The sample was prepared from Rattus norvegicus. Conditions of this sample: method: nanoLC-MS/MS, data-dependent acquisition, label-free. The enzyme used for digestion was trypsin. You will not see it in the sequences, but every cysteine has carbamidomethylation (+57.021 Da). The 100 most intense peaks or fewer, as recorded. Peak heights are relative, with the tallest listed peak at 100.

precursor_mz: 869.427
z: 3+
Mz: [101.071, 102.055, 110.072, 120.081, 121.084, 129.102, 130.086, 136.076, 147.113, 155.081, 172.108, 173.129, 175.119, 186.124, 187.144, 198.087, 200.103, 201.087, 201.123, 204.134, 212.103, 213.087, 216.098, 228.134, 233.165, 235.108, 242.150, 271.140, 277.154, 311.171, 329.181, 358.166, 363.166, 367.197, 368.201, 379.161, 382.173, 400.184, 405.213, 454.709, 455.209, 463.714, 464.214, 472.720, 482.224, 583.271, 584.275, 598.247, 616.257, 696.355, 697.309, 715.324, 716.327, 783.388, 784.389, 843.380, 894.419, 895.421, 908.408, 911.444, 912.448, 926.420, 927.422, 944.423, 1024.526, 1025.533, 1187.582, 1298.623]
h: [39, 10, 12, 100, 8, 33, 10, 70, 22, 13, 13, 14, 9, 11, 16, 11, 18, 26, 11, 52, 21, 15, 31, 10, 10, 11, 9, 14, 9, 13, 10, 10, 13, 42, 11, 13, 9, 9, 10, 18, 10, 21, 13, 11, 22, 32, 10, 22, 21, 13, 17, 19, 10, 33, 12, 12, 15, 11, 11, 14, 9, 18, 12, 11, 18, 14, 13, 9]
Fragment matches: 101.071 [a1] | 102.055 [imm. E] | 120.081 [imm. F] | 121.084 [imm. F+i] | 129.102 [y1-H2O] | 130.086 [y1-NH3] | 136.076 [imm. Y] | 147.113 [y1] | 172.108 [a2] | 173.129 [internal SL-CO] | 186.124 [y2-H2O] | 198.087 [internal SQ-H2O] | 200.103 [b2] | 201.087 [internal AE] | 201.123 [internal SL] | 204.134 [y2] | 216.098 [internal SQ] | 228.134 [internal VQ] | 235.108 [internal FS] | 242.150 [internal LQ] | 271.140 [b3] | 277.154 [internal YL] | 311.171 [internal VQT-H2O] | 329.181 [internal VQT] | 363.166 [internal FSQ] | 367.197 [y3] | 368.201 [y3+i] | 379.161 [internal SQY] | 382.173 [b4-H2O] | 400.184 [b4] | 405.213 [internal QYL] | 464.214 [y4-H2O] | 482.224 [y4] | 583.271 [y5] | 584.275 [y5+i] | 598.247 [b6-H2O] | 616.257 [b6] | 696.355 [y6] | 697.309 [b7-H2O] | 715.324 [b7] | 716.327 [b7+i] | 783.388 [y7] | 784.389 [y7+i] | 843.380 [b8] | 894.419 [y8-NH3] | 895.421 [y8-NH3+i] | 911.444 [y8] | 912.448 [y8+i] | 926.420 [b9-H2O] | 927.422 [b9-H2O+i] | 944.423 [b9] | 1024.526 [y9] | 1025.533 [y9+i] | 1187.582 [y10] | 1298.623 [y11-NH3]
Matches:
#1 QAAETDVQTLFSQYLQSLTDYGK - 99%
PTMs: none | Monoisotopic mass: 2605.2548 Da | Explained intensity: 86% | Cleavages seen: 17 of 22 | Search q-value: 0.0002 | From protein: Apolipoprotein A-II (Apoa2, P04638) | Residues the ladder does not order: Q1-A2, T5-D6, L10-Q13